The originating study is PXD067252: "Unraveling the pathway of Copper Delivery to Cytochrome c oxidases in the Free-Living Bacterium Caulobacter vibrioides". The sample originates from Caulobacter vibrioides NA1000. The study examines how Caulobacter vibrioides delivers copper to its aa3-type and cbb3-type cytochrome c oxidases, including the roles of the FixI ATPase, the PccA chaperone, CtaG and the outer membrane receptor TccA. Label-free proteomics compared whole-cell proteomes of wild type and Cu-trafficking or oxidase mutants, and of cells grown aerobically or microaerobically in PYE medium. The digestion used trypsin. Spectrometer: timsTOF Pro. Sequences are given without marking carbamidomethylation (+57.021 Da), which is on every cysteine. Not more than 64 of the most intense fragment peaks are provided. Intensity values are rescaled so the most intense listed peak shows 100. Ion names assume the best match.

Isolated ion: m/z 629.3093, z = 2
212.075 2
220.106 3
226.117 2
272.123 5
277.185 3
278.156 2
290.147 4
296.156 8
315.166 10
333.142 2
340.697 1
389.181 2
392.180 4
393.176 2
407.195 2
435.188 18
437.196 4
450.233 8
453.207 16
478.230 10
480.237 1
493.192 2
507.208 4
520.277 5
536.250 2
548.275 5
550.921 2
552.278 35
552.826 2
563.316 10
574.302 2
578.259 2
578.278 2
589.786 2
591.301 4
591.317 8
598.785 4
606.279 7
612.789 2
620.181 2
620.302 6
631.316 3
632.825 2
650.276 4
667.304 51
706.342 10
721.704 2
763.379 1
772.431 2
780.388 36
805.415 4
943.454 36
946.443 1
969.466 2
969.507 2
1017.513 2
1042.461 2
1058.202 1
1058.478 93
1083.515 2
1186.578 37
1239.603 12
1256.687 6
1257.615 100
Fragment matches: [(290.147, "y2"), (296.156, "b5^2"), (315.166, "b3"), (392.180, "internal-DYL"), (407.195, "internal-KDY"), (450.233, "a4"), (453.207, "y3"), (478.230, "b4"), (493.192, "internal-DVYD"), (507.208, "internal-DYLD"), (520.277, "internal-KDYL"), (552.278, "y4"), (563.316, "a5"), (591.317, "b5"), (620.302, "prec-H2O^2"), (650.276, "y5-NH3"), (667.304, "y5"), (706.342, "b6"), (780.388, "y6"), (805.415, "b7"), (943.454, "y7"), (1058.478, "y8"), (1083.515, "b9"), (1186.578, "y9"), (1257.615, "prec")]
Candidate sequences:
* AKDYLDVYDR | 0.99
Mods: none
Calculated mass: 1256.6037 Da
Explained intensity: 81%
Cleavages seen: 9 of 9
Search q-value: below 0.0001
Source protein: Guanine deaminase (CCNA_02699, A0A0H3CCV3)
Location: 245-254
Order not shown by the fragments: none